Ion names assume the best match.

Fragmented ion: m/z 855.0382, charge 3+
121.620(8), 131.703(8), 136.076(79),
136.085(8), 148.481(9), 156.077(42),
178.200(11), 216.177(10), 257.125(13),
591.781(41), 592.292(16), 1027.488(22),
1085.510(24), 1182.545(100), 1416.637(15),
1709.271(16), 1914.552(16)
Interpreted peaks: 156.08 y1 +H, 1085.51 y9, 1182.55 y10 +P, 591.78 y10^2+, 257.13 int(QQ), 136.08 Imm-Y
Ranking:
1. SSSADYSTYQQYPPAYQQDQVH (about even)
Measured neutral mass: 2562.093 Da

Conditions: The study covers Spodoptera frugiperda and Trichoplusia ni. The sample: strain: High Five; material: cells; extract: tryptic peptides, high pH reversed-phase prefractionated; method: MaxQuant Andromeda peak list, HCD FTMS. Peptides were produced with trypsin as the protease. Where isotope peaks gave a fragment's charge, it was converted to its singly charged m/z.